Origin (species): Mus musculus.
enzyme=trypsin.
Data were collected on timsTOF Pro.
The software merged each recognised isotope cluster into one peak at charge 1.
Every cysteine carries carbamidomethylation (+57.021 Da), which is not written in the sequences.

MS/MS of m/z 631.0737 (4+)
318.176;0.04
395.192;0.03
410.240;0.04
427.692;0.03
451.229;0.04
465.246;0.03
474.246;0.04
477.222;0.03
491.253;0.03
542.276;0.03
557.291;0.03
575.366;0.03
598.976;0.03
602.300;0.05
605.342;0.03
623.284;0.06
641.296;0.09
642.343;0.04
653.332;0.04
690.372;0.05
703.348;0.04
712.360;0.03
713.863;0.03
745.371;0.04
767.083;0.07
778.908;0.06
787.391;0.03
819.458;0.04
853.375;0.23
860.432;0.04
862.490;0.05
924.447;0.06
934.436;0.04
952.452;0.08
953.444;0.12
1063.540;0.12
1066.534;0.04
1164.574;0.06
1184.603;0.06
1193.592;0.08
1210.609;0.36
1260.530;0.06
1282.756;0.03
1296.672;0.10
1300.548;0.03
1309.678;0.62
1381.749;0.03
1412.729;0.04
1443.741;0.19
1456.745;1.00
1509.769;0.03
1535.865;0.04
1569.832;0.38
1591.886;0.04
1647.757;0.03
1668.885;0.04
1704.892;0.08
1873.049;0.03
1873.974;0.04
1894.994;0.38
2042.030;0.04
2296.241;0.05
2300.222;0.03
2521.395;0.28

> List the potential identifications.
1) M(ox)YKTTPDVIFVFGFRTHFGGGK (99%)

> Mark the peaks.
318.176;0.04 y4
395.192;0.03 ?
410.240;0.04 ?
427.692;0.03 ?
451.229;0.04 ?
465.246;0.03 y5
474.246;0.04 ?
477.222;0.03 ?
491.253;0.03 ?
542.276;0.03 ?
557.291;0.03 ?
575.366;0.03 ?
598.976;0.03 ?
602.300;0.05 y6
605.342;0.03 ?
623.284;0.06 b5-H2O
641.296;0.09 b5
642.343;0.04 ?
653.332;0.04 ?
690.372;0.05 ?
703.348;0.04 y7
712.360;0.03 ?
713.863;0.03 ?
745.371;0.04 ?
767.083;0.07 ?
778.908;0.06 ?
787.391;0.03 ?
819.458;0.04 ?
853.375;0.23 b7
860.432;0.04 ?
862.490;0.05 ?
924.447;0.06 a8
934.436;0.04 b8-H2O
952.452;0.08 b8
953.444;0.12 ?
1063.540;0.12 y10
1066.534;0.04 ?
1164.574;0.06 ?
1184.603;0.06 ?
1193.592;0.08 y11-NH3
1210.609;0.36 y11
1260.530;0.06 ?
1282.756;0.03 ?
1296.672;0.10 ?
1300.548;0.03 ?
1309.678;0.62 y12
1381.749;0.03 ?
1412.729;0.04 ?
1443.741;0.19 ?
1456.745;1.00 y13
1509.769;0.03 ?
1535.865;0.04 ?
1569.832;0.38 y14
1591.886;0.04 ?
1647.757;0.03 ?
1668.885;0.04 y15
1704.892;0.08 ?
1873.049;0.03 ?
1873.974;0.04 ?
1894.994;0.38 ?
2042.030;0.04 ?
2296.241;0.05 ?
2300.222;0.03 ?
2521.395;0.28 ?